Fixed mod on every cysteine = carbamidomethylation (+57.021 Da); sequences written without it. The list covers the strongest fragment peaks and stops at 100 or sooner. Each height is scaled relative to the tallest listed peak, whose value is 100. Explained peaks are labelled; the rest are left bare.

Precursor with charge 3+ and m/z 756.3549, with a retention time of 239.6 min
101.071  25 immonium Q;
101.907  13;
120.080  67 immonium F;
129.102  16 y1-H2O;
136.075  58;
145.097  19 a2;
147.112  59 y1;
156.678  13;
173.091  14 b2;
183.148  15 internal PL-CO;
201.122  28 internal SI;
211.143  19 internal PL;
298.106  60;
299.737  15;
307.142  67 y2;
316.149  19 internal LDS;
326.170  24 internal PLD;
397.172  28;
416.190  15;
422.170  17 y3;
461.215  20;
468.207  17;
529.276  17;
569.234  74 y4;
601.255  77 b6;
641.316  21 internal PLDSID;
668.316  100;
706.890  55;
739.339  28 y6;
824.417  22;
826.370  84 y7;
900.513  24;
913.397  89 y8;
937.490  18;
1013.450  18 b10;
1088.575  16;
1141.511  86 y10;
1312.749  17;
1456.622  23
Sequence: TAQDANPLDSIDLSSAVFDCK (prob. 99%)
Calculated monoisotopic mass: 2266.0423 Da | Precursor error: +0.2 ppm | Share of listed intensity explained: 62% | Cleavages seen: 11 of 20 | Organism: Homo sapiens | Observed mass: 2266.043 Da

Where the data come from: Origin (species): Homo sapiens. Sample details: fraction: 07. Protease used: trypsin. Spectra were acquired by HCD fragmentation.